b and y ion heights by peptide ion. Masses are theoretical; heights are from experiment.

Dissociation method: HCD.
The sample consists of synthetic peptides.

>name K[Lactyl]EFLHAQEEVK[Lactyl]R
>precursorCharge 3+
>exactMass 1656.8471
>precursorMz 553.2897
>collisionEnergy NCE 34
- [175.119,483] y1
- [302.177,415] y4++
- [330.166,242] b2
- [364.192,234] b5++
- [375.235,161] y2
- [399.711,38] b6++
- [463.740,45] b7++
- [474.303,206] y3
- [477.234,289] b3
- [528.261,35] b8++
- [534.775,855] y8++
- [590.318,113] b4
- [591.317,186] y9++
- [592.783,22] b9++
- [603.346,338] y4
- [664.852,377] y10++
- [727.377,65] b5
- [729.373,360] y11++
- [732.389,638] y5
- [798.414,77] b6
- [860.447,604] y6
- [926.473,25] b7
- [931.484,1000] y7
- [1055.516,32] b8
- [1068.543,261] y8
- [1181.627,47] y9
- [1184.558,19] b9

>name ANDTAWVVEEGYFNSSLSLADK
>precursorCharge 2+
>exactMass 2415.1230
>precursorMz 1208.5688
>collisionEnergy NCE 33
- [147.113,505] y1
- [301.114,864] b3
- [646.377,1000] y6
- [733.409,785] y7

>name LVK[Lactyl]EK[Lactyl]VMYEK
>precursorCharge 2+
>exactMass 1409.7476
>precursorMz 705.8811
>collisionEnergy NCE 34
- [147.113,441] y1
- [213.160,282] b2
- [276.155,207] y2
- [413.276,275] b3
- [439.219,457] y3
- [542.318,59] b4
- [570.259,610] y4
- [599.805,336] y8++
- [649.339,72] y9++
- [669.328,325] y5
- [742.435,51] b5
- [841.503,53] b6
- [869.444,488] y6
- [998.486,793] y7
- [1198.602,1000] y8
- [1297.671,78] y9

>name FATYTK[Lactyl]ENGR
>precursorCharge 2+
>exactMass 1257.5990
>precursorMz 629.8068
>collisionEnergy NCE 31
- [175.119,227] y1
- [219.113,736] b2
- [232.140,85] y2
- [320.160,229] b3
- [338.175,46] y5++
- [346.183,140] y3
- [388.698,125] y6++
- [457.219,26] b7++
- [470.230,134] y7++
- [475.226,271] y4
- [514.240,11] b8++
- [520.754,38] y8++
- [556.273,14] y9++
- [584.271,9] b5
- [675.342,458] y5
- [776.390,1000] y6
- [784.388,17] b6
- [913.430,7] b7
- [939.453,543] y7
- [1027.473,4] b8
- [1040.501,664] y8
- [1111.538,178] y9

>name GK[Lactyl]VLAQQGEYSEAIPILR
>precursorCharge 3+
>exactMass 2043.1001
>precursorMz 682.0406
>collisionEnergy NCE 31
- [175.119,242] y1
- [249.674,45] y4++
- [258.145,305] b2
- [288.203,93] y2
- [335.200,29] b6++
- [357.213,224] b3
- [427.740,64] b8++
- [449.771,41] y8++
- [498.340,645] y4
- [541.334,58] b5
- [595.824,39] y10++
- [611.424,131] y5
- [717.349,21] b13++
- [773.891,43] b14++
- [811.504,54] y7
- [822.417,1000] b15++
- [893.989,15] y16++
- [898.536,121] y8
- [983.516,53] b9
- [1061.599,128] y9
- [1190.642,89] y10
- [1247.663,77] y11
- [1503.780,18] y13

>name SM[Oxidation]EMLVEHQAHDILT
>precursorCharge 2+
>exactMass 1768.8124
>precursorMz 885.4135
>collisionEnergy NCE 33
- [233.150,57] y2
- [235.075,448] b2
- [364.117,760] b3
- [495.158,309] b4
- [586.757,62] b10++
- [598.320,70] y5
- [608.242,122] b5
- [655.287,93] b11++
- [669.357,26] y6
- [707.310,62] b6
- [712.800,1000] b12++
- [769.342,115] b13++
- [797.415,27] y7
- [825.884,26] b14++
- [836.353,24] b7
- [934.474,110] y8
- [973.412,55] b8
- [1063.517,100] y9
- [1101.470,67] b9
- [1162.585,139] y10
- [1172.507,160] b10
- [1275.669,86] y11
- [1309.566,24] b11
- [1406.710,67] y12
- [1424.593,40] b12
- [1535.752,54] y13

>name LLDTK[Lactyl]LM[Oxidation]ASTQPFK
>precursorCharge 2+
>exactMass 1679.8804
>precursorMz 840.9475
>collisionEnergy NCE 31
- [147.113,385] y1
- [227.175,238] b2
- [294.181,112] y2
- [342.202,205] b3
- [391.234,1000] y3
- [443.250,259] b4
- [519.293,142] y4
- [620.340,305] y5
- [643.366,261] b5
- [707.372,455] y6
- [756.450,64] b6
- [778.409,563] y7
- [925.445,560] y8
- [974.523,498] b8
- [1038.529,156] y9
- [1162.602,524] b10
- [1238.645,49] y10
- [1339.693,30] y11
- [1454.720,17] y12

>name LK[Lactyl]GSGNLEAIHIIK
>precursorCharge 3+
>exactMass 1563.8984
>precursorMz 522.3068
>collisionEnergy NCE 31
- [147.113,1000] y1
- [187.144,48] y3++
- [255.674,11] y4++
- [258.145,10] b5++
- [260.197,572] y2
- [314.207,121] b2
- [315.166,24] b6++
- [371.229,30] b3
- [371.708,39] b7++
- [373.281,35] y3
- [436.230,17] b8++
- [471.748,8] b9++
- [510.340,77] y4
- [528.290,34] b10++
- [596.820,5] b11++
- [623.424,21] y5
- [626.356,11] y12++
- [629.325,109] b6
- [653.362,19] b12++
- [694.461,201] y6
- [726.414,109] y13++
- [742.409,37] b7
- [823.504,63] y7
- [871.452,7] b8
- [936.588,10] y8
- [942.489,4] b9
- [1194.684,10] y11

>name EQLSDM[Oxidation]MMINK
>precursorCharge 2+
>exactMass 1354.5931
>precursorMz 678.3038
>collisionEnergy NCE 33
- [147.113,360] y1
- [258.108,813] b2
- [261.156,1000] y2
- [371.193,92] b3
- [374.240,528] y3
- [505.280,417] y4
- [636.321,280] y5
- [783.356,342] y6
- [898.383,340] y7
- [985.415,865] y8
- [1098.499,488] y9

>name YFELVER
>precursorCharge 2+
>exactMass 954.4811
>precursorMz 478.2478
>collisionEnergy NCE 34
- [175.119,408] y1
- [304.162,72] y2
- [311.139,129] b2
- [403.230,157] y3
- [440.182,58] b3
- [516.314,450] y4
- [645.357,1000] y5
- [792.425,489] y6

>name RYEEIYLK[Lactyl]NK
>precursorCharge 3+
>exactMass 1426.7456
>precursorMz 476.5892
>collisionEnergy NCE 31
- [131.081,8] y2++
- [147.113,87] y1
- [261.156,252] y2
- [287.682,53] y4++
- [320.172,72] b2
- [346.174,9] b5++
- [369.213,67] y5++
- [449.214,171] b3
- [461.272,487] y3
- [574.356,351] y4
- [578.257,1000] b4
- [584.306,3] b8++
- [641.327,5] b9++
- [691.341,444] b5
- [737.419,375] y5
- [850.503,20] y6
- [854.404,125] b6
- [967.488,10] b7
- [979.546,1] y7